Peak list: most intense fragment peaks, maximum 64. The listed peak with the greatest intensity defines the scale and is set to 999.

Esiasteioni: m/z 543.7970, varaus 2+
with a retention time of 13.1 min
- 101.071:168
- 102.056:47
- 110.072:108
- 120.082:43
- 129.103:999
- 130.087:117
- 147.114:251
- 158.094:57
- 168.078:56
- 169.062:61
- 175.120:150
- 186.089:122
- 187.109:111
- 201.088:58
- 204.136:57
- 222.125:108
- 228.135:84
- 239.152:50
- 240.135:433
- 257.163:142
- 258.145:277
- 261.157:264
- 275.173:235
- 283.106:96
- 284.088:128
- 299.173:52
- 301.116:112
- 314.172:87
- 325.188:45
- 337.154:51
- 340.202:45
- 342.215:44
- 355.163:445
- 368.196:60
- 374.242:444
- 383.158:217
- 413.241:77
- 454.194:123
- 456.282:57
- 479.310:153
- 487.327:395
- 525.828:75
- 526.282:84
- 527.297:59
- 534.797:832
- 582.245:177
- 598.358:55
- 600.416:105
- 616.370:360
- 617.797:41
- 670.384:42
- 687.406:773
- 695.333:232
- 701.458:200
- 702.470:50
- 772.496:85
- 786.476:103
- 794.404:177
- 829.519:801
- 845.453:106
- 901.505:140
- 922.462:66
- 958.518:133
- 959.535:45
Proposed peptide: QGDVAEIVQK
ID confidence: firm
Chemical formula: C46H79N13O17
Precursor mass error: +7.1 ppm
Matched intensity: 64%
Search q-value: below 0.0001
Measured neutral mass: 1085.579 Da
Order not shown by the fragments: none
Assignments: y_1 = 147.11, y_2 = 275.17, y_3 = 374.24, y_4 = 487.33, y_5 = 616.37, y_6 = 687.41, y_7 = 786.48, y_8 = 901.51, y_9 = 958.52, b_2 = 186.09, b_3 = 301.12, y_1-H2O = 129.10, y_1-NH3 = 130.09, y_2-H2O = 257.16, y_2-NH3 = 258.15, y_5-H2O = 598.36, y_6-NH3 = 670.38, b_2-H2O = 168.08, b_2-NH3 = 169.06, b_3-H2O = 283.11, b_3-NH3 = 284.09, b_4-NH3 = 383.16, b_5-NH3 = 454.19, b_7-H2O = 695.33, b_8-H2O = 794.40, b_9-H2O = 922.46, a_1 = 101.07, a_2 = 158.09, p-H2O^2 = 534.80, internal AE = 201.09, internal VQ = 228.14, internal AEI = 314.17, internal VAEI = 413.24, imm(E) = 102.06
Probable second peptide in the scan: EKGATILLGGK/2 at m/z 543.83, with y_2 = 204.14, y_3 = 261.16, y_6 = 600.42, y_7 = 701.46, y_8 = 772.50, y_9 = 829.52

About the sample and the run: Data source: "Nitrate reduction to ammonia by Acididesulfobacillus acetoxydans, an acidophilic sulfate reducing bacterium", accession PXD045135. Sample: Acididesulfobacillus acetoxydans. The sample: strain: DSM 29876; material: cells; medium: anoxic basal medium with glycerol and yeast extract; time: mid-exponential phase; treatment: nitrate as electron acceptor (20 mM nitrate). Cleaved with trypsin. These are HCD spectra acquired on Orbitrap Exploris 480.